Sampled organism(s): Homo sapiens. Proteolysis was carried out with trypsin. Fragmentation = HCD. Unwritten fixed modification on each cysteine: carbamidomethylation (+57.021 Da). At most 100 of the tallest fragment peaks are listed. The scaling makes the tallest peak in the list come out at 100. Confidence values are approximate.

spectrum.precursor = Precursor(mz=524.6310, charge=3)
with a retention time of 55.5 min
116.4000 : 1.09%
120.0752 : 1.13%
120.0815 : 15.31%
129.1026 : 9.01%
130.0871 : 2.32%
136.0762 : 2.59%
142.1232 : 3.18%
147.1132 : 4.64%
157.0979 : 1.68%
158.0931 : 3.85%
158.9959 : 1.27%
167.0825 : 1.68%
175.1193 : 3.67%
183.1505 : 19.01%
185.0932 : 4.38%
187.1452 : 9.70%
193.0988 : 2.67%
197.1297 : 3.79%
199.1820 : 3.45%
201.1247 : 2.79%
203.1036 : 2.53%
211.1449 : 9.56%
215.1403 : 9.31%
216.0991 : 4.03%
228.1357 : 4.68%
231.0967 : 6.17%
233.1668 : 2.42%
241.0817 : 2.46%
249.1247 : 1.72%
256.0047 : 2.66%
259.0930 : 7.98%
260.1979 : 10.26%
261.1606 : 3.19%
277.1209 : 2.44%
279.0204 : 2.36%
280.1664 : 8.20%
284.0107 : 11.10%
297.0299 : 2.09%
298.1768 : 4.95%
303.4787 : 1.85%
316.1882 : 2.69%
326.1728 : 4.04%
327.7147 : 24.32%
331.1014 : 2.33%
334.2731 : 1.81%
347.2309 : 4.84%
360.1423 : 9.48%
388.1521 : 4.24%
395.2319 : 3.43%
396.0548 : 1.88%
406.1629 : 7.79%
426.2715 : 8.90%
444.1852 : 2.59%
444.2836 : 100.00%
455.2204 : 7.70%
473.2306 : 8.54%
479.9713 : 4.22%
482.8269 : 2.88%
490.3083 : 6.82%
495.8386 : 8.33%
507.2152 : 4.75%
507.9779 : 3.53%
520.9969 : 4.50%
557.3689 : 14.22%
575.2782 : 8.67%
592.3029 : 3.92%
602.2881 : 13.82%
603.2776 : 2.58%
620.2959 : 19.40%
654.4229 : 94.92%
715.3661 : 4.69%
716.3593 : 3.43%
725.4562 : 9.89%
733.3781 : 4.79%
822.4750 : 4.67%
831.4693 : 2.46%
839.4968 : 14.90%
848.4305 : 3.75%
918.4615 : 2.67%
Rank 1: LTEEFLNAPLPSIK, probability 99%
Modifications: none; Elemental formula: C73H118N16O22; Calculated monoisotopic mass: 1570.8607 Da; Precursor error: +6.7 ppm; Explained intensity: 83%; Backbone bonds with an ion: 11 of 13; From protein: Gamma-tubulin complex component 5 (TUBGCP5, Q96RT8); Protein's organism: Homo sapiens
Fragment assignments:
120.0815,imm. F
129.1026,y(1)-H2O
130.0871,y(1)-NH3
147.1132,y(1)
157.0979,PS-CO internal
167.0825,PS-H2O internal
183.1505,PL-CO internal
185.0932,PS internal
187.1452,a(2)
197.1297,b(2)-H2O
201.1247,SI internal
203.1036,TE-CO internal
211.1449,PL internal
215.1403,b(2)
228.1357,LN internal
231.0967,TE internal
233.1668,FL-CO internal
241.0817,EE-H2O internal
249.1247,EF-CO internal
259.0930,EE internal
260.1979,y(2)
261.1606,FL internal
277.1209,EF internal
280.1664,LPS-H2O internal
298.1768,LPS internal
316.1882,a(3)
326.1728,b(3)-H2O
327.7147,y(6)(2+)
347.2309,y(3)
360.1423,TEE internal
388.1521,EEF-H2O internal
395.2319,PLPS internal
406.1629,EEF internal
426.2715,y(4)-H2O
444.2836,y(4)
455.2204,b(4)-H2O
473.2306,b(4)
507.2152,TEEF internal
557.3689,y(5)
592.3029,a(5)
602.2881,b(5)-H2O
620.2959,b(5)
654.4229,y(6)
715.3661,b(6)-H2O
725.4562,y(7)
733.3781,b(6)
822.4750,y(8)-NH3
839.4968,y(8)
918.4615,b(8)